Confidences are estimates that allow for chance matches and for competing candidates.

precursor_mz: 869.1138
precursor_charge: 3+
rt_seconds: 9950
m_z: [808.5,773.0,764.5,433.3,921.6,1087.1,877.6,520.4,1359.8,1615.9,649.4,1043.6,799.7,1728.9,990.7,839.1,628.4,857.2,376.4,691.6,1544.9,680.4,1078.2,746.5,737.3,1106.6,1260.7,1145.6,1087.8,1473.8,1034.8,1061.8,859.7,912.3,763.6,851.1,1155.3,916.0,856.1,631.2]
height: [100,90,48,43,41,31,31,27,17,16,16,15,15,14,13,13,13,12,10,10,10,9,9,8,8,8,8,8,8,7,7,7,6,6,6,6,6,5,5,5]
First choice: (tmt)-DLGLSES(fo)GEDVNAAILDESGK(tmt) - toss-up / (tmt)-DLGLS(fo)ESGEDVNAAILDESGK(tmt) - toss-up
The peaks do not settle the modification site.
Protein: Protein disulfide-isomerase A4 (PDIA4, P13667) | Protein's organism: Homo sapiens
Matched peaks for the leading candidate: 376.4 = y1+; 433.3 = y2+; 520.4 = y3+; 649.4 = y4+; 764.5 = y5+; 877.6 = y6+; 990.7 = y7+; 1061.8 = y8+; 628.4 = b4+; 1145.6 = b9+; 1260.7 = b10+; 1359.8 = b11+; 680.4 = b11++; 1473.8 = b12+; 737.3 = b12++; 1544.9 = b13+; 773.0 = b13++; 1615.9 = b14+; 808.5 = b14++; 1728.9 = b15+; 921.6 = b16++; 1087.1 = b19++; 746.5 = y5-H2O+; 859.7 = y6-H2O+; 799.7 = b14-H2O++; 856.1 = b15-H2O++; 1034.8 = b18-H2O++; 1078.2 = b19-H2O++; 1106.6 = b20-H2O++; 1043.6 = b18++ or y8-H2O+

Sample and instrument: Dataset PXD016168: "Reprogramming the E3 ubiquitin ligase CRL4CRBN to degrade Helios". Sampled organism(s): Homo sapiens. Recorded for this sample: run type: fraction series; strain: Jurkat; material: cells; health: T-cell acute lymphoblastic leukemia cell line; time: 4 hours; tmt channels: vehicle (DMSO) x3, ALV1 1 µM, ALV2 1 µM; fraction: 18. Digestion: trypsin. MS/MS on Orbitrap Fusion Lumos, fragmentation by CID. Fragment m/z values are accurate only to about 0.5.